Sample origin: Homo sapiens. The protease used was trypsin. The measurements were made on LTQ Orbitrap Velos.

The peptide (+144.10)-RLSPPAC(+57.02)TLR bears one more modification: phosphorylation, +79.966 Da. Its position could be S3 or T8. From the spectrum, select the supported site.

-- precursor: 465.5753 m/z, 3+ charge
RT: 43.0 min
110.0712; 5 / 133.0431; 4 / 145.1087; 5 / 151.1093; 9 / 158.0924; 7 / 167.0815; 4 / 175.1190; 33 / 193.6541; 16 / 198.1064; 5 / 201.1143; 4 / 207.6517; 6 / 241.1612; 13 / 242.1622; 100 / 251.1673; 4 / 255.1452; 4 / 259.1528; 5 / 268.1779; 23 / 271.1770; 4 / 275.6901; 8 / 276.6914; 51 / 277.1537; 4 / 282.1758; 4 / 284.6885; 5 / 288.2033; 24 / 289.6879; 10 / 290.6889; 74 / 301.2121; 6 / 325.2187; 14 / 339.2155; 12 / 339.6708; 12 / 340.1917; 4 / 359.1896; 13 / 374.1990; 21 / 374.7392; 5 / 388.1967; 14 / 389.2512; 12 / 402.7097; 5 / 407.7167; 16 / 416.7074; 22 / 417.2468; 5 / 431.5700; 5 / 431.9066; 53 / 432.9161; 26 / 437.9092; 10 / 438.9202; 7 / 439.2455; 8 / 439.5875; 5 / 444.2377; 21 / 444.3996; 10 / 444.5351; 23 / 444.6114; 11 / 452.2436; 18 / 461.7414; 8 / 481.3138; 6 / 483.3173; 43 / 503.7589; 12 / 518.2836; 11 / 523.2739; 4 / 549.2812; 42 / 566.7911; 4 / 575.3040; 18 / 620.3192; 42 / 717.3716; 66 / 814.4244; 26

Judged by y4 at 549.2812, y5 at 620.3192 and y6 at 717.3716, the fit is to S3 and not to T8. Answer: S3 ((+144.10)-RLS(+79.97)PPAC(+57.02)TLR).

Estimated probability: 99%
Explained peaks: imm. C(cam) (133.0431), whole tag (145.1087), b1^2 (151.1093), y1-17 (158.0924), y1 (175.1190), b2^2 (207.6517), b3-98^2 (242.1622), y2-17 (271.1770), y2 (288.2033), b4-98^2 (290.6889), b1 (301.2121), b5-98^2 (339.2155), y6^2 (359.1896), y3 (389.2512), y7^2 (407.7167), precursor-98^3 (432.9161), b3-98 (483.3173), y4 (549.2812), y5 (620.3192), y6 (717.3716), y7 (814.4244)